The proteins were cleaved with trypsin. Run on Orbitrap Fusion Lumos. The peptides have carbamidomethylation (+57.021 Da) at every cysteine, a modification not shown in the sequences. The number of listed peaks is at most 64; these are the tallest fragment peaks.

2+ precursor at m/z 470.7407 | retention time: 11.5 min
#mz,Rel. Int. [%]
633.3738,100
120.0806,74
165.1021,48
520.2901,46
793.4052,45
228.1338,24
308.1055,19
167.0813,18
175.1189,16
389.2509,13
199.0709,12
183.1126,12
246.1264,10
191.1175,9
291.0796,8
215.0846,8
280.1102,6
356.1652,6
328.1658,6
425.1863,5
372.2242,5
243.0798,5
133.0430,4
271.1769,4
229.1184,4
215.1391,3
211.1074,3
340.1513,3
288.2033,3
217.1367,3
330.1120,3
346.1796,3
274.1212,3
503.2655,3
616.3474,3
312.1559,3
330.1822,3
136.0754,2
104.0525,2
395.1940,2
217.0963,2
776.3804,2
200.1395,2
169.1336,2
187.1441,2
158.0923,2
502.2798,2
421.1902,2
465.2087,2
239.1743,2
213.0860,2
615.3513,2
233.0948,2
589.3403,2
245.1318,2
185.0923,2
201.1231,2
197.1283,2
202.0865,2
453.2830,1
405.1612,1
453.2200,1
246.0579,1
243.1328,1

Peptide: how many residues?
A total of 7 residues.

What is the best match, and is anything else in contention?
  FCLMTLR (99%)

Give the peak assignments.
633.3738 -> y5+; 120.0806 -> immonium F; 520.2901 -> y4+; 793.4052 -> y6+; 308.1055 -> b2+; 175.1189 -> y1+; 389.2509 -> y3+; 246.1264 -> internal CL-CO; 215.0846 -> internal MT-H2O; 280.1102 -> a2+; 328.1658 -> internal LMT-H2O; 372.2242 -> y3-NH3+; 133.0430 -> immonium C(cam); 271.1769 -> y2-NH3+; 215.1391 -> internal TL; 288.2033 -> y2+; 217.1367 -> internal LM-CO; 346.1796 -> internal LMT; 274.1212 -> internal CL; 503.2655 -> y4-NH3+; 616.3474 -> y5-NH3+; 104.0525 -> immonium M; 776.3804 -> y6-NH3+; 187.1441 -> internal TL-CO; 158.0923 -> y1-NH3+; 502.2798 -> y4-H2O+; 421.1902 -> b3+; 233.0948 -> internal MT; 245.1318 -> internal LM; 197.1283 -> internal TL-H2O; 405.1612 -> internal CLM

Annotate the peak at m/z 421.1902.
mz=421.1902; ion=b3+; description=the first 3 residues (FCL), charge 1+

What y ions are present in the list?
y1, y2, y3, y4, y5 and y6.